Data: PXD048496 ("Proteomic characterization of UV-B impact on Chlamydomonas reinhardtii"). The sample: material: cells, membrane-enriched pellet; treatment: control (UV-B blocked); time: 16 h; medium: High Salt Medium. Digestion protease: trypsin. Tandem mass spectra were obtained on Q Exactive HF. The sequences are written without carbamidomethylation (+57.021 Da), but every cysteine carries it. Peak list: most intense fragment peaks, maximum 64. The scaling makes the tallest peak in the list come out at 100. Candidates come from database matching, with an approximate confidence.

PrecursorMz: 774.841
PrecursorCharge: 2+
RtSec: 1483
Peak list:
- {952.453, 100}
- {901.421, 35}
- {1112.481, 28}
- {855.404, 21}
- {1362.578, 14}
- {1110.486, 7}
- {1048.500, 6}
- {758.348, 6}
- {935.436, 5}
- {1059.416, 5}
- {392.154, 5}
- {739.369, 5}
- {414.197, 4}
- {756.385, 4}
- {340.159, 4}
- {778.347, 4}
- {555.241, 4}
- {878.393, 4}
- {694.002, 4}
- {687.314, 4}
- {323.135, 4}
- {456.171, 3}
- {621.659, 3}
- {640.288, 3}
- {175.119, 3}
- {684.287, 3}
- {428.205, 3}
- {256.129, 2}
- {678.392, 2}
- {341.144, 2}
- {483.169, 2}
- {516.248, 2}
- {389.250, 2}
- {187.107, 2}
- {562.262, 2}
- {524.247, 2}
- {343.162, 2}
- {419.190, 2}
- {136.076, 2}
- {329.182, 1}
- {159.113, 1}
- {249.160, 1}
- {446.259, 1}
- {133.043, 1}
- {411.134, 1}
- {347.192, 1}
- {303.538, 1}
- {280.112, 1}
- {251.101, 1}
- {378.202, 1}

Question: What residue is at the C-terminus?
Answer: Arginine (R)

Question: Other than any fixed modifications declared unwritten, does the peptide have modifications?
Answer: No modification to report.

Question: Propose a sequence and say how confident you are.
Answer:
  SVSYCPPAYYADR (firm)

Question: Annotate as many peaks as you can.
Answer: immonium C(cam) (133.04), immonium Y (136.08), a2 (159.11), y1 (175.12), b2 (187.11), internal SY (251.10), b3-H2O (256.13), internal SYC (411.13), b4-H2O (419.19), y7++ (428.21), y4 (524.25), y5 (687.31), y6 (758.35), y7 (855.40), y8-NH3 (935.44), y8 (952.45), y9 (1112.48), y11 (1362.58)

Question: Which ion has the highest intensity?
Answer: m/z 952.453 = y8; the last 8 residues (PPAYYADR), charge 1+.